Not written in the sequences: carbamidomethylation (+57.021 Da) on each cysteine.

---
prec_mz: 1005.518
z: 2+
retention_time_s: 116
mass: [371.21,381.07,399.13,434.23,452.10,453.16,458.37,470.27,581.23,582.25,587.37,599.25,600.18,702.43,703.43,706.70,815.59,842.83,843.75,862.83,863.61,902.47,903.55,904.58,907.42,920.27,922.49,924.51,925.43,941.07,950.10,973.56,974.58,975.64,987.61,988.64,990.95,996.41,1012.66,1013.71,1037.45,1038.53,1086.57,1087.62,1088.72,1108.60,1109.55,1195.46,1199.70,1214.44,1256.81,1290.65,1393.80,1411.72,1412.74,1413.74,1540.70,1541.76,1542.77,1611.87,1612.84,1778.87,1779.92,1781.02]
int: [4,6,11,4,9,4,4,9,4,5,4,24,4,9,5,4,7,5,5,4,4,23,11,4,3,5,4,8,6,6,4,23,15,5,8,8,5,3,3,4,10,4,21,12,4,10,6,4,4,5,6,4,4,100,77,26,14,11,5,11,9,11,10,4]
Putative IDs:
1. (ac)-ENIAEPDILASLDELIGR (0.65)
Marked peaks: 458.37 is y(4), 587.37 is y(5) +E, 702.43 is y(6) +D, 815.59 is y(7) +L, 902.47 is y(8) +S, 973.56 is y(9) +A, 1086.57 is y(10) +L, 1199.70 is y(11) +I, 1411.72 is y(13) +PD, 1540.70 is y(14) +E, 1611.87 is y(15) +A, 399.13 is b(3) +(ac)-ENI, 470.27 is b(4) +A, 599.25 is b(5) +E, 924.51 is b(8) +PDI, 1037.45 is b(9) +L, 1108.60 is b(10) +A, 1195.46 is b(11) +S, 1778.87 is b(16), 1393.80 is y(13)-H2O, 381.07 is b(3)-H2O, 452.10 is b(4)-H2O, 581.23 is b(5)-H2O, 582.25 is b(5)-NH3, 907.42 is b(8)-NH3, 1290.65 is b(12)-H2O, 371.21 is a(3), 996.41 is precursor-H2O 2+, 600.18 is b(5) iso1, 703.43 is y(6) iso1, 903.55 is y(8) iso1, 925.43 is b(8) iso1, 974.58 is y(9) iso1, 1038.53 is b(9) iso1, 1087.62 is y(10) iso1, 1109.55 is b(10) iso1, 1412.74 is y(13) iso1, 1541.76 is y(14) iso1, 1612.84 is y(15) iso1, 1779.92 is b(16) iso1

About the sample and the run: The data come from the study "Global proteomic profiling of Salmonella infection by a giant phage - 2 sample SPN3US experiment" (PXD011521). The enzyme used for digestion was trypsin. The instrument used was LTQ Orbitrap Velos. Fragment m/z values are accurate only to about 0.5.